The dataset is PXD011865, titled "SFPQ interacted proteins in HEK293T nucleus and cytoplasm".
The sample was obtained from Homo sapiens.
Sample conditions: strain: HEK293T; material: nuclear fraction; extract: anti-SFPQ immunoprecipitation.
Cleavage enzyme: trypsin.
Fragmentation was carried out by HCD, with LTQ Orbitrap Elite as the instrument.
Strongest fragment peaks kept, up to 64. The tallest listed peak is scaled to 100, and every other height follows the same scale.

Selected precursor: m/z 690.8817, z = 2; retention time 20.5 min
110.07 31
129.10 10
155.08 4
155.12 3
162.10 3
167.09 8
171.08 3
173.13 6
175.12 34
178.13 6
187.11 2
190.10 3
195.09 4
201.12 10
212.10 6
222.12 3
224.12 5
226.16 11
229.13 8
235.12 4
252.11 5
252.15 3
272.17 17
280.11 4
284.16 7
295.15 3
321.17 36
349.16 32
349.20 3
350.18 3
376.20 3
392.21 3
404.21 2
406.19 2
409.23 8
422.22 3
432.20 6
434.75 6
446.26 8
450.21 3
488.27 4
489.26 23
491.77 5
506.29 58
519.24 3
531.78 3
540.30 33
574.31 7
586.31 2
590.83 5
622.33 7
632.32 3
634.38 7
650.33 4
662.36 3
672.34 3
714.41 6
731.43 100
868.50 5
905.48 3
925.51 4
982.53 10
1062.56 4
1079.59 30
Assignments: y1 +R = 175.12, y3 +PH = 409.23, y4 +P = 506.29, y5 +K = 634.38, y6 +P = 731.43, y7 +H = 868.50, y7^2 = 434.75, y8 +G = 925.51, y9 +G = 982.53, y9^2 = 491.77, y10 +P = 1079.59, y10^2 = 540.30, y11^2 +T = 590.83, b2 +LS = 201.12, b7 = 650.33, y2-NH3 = 295.15, y3-NH3 = 392.21, y4-NH3 = 489.26, y6-NH3 = 714.41, y10-NH3 = 1062.56, y10-NH3^2 = 531.78, b3-H2O = 284.16, b7-H2O = 632.32, a2 = 173.13, a7 = 622.33, int PG = 155.08, int GH-CO = 167.09, int GH = 195.09, int PGG = 212.10, int PK = 226.16, int HP = 235.12, int GGH = 252.11, int PGGH = 349.16, int PGGHPK = 574.31, Imm-H = 110.07
First choice: LSTPGGHPKPPHR
Reliability: 99%
PTMs: none
Chemical formula: C61H97N21O16
Monoisotopic mass: 1379.7422 Da
Cleavages seen: 10 of 12
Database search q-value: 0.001
From protein: Splicing factor, proline- and glutamine-rich (SFPQ, P23246)
Species: Homo sapiens
Order not shown by the fragments: L1-S2, P11-H12